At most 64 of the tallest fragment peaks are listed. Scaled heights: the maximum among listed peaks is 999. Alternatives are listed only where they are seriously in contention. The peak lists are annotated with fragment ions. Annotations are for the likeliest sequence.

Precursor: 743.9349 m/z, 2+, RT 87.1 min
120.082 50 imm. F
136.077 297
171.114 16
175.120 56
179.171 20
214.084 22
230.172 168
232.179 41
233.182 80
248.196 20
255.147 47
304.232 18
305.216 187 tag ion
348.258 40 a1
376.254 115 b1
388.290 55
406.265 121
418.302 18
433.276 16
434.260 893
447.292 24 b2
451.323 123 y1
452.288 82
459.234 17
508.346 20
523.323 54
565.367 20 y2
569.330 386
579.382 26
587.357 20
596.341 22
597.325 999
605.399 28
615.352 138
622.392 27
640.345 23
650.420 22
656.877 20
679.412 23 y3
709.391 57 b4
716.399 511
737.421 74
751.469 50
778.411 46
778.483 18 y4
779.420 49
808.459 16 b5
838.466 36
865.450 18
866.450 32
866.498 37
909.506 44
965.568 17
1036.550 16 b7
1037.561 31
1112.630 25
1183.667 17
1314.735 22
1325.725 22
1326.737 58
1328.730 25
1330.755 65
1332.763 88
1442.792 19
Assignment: (tmtpro)-AAFDVNNK(tmtpro), probability 85%; (tmtpro)-AVFDANNK(tmtpro), probability 5%
More than one peptide fits the precursor and some of the fragments.
Mods: a TMTpro tag on the N-terminus and a TMTpro tag on K8 | Monoisotopic mass: 1485.8437 Da | Share of listed intensity explained: 12% | Protein: Breakpoint cluster region protein (Bcr, Q6PAJ1) | Protein's organism: Mus musculus | Precursor neutral mass: 1485.855 Da | Order not shown by the fragments: F3-D4

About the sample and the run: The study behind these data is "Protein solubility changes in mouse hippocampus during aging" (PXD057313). Organism of origin: Mus musculus. Experimental condition: run type: fraction series; material: hippocampus; fraction: 1. The proteins had been digested by trypsin. The spectra come from Orbitrap Exploris 480, and fragmentation was by HCD.